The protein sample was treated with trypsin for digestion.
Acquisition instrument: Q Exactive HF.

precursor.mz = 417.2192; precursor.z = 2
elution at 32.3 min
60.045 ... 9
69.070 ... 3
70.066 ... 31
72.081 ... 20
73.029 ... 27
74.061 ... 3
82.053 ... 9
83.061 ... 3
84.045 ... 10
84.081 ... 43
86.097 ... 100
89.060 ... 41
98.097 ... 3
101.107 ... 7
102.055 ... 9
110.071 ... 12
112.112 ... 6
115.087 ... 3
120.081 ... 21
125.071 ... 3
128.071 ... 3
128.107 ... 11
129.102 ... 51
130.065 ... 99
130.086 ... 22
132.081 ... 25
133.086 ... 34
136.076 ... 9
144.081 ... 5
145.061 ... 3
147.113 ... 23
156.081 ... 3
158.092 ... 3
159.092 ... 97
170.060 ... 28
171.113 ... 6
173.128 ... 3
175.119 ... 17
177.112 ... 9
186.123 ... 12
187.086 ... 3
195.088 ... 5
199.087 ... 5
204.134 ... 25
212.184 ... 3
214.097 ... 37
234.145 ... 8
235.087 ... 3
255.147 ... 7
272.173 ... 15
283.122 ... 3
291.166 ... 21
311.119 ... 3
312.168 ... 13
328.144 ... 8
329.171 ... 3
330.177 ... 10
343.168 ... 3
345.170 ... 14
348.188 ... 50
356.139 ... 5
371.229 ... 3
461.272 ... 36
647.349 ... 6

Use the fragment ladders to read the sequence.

The precursor ion at m/z 417.2192 carries charge 2+, so its neutral mass is 832.424 Da.

y series read C-terminus first; origin at water plus a proton (19.018):
y1 147.113: +128.095 = K
y2 204.134: +57.021 = G
y3 291.166: +87.032 = S
y4 348.188: +57.022 = G
y5 461.272: +113.084 = L/I
y6 647.349: +186.077 = W
How far from the last y ion to MH+? 186.08 = W

The spectrum is assigned to WWIGSGK, calculated mass 832.423 Da. Telling L from I takes more than these masses.

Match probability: 99%
Ions assigned: 60.045 (imm S); 84.081 (imm K-17); 86.097 (imm L/I); 101.107 (imm K); 129.102 (y1-18); 130.086 (y1-17); 147.113 (y1); 159.092 (imm W); 186.123 (y2-18); 204.134 (y2); 291.166 (y3); 330.177 (y4-18); 345.170 (a2); 348.188 (y4); 461.272 (y5); 647.349 (y6)